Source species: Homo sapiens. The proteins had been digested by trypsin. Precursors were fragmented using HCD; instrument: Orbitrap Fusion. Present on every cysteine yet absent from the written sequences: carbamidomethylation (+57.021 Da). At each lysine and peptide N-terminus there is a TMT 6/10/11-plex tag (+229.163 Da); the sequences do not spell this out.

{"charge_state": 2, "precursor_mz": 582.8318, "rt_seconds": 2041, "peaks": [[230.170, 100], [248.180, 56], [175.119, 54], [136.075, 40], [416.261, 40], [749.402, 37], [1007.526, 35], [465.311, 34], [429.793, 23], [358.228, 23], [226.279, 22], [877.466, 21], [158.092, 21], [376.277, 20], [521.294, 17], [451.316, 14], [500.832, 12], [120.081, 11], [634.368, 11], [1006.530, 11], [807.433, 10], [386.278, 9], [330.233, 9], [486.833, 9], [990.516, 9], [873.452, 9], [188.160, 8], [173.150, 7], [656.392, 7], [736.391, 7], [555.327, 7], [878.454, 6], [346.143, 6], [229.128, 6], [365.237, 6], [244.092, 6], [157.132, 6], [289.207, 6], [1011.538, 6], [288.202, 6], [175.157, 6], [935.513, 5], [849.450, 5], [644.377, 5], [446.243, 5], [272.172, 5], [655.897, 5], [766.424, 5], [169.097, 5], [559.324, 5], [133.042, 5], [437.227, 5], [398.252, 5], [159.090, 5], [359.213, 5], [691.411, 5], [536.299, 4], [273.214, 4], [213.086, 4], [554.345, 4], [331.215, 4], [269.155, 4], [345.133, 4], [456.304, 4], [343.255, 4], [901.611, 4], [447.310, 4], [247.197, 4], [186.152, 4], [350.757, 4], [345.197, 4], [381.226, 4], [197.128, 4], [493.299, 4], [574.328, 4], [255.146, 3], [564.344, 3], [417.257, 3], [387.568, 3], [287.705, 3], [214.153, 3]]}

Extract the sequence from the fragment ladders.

Precursor m/z = 582.8318, charge = 2+, neutral mass = 1163.649 Da.

Here is the y series, read from the C-terminus and starting from water plus a proton (19.018):
y1 175.119: +156.101 = R
y2 288.202: +113.083 = L/I
y3 416.261: +128.059 = Q
y5 644.377: +228.116 = possibly D + L/I, or E + V
y6 807.433: +163.056 = Y
What remains between the final y ion and the whole peptide (MH+)? 357.22 = Q with the terminal +229.16

b ions read from the N-terminal end; the starting point is a proton (1.007):
b1 358.228: +357.221 = Q with the terminal +229.16
b2 521.294: +163.066 = Y
b4 749.402: +228.108 = possibly D + L/I, or E + V, or M + P
b5 877.466: +128.064 = Q
From: last b ion; to: whole peptide (MH+ - H2O); difference: 269.18 = possibly L/I + R

Partial sequence: QY<gap 228.108>QLR. Read L as L or I.

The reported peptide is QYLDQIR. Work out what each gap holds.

- LD: calculated 228.111, observed 228.108
Total: 1163.650 Da calculated, 1163.649 Da from the precursor.

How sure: 98%
Explained peaks: imm(Y) at 136.075, y1-NH3 at 158.092, y1 at 175.119, whole tag at 230.170, y2 at 288.202, a1 at 330.233, b1 at 358.228, y3-H2O at 398.252, y3 at 416.261, a2 at 493.299, b2 at 521.294, y5 at 644.377, b4 at 749.402, y6 at 807.433, b5 at 877.466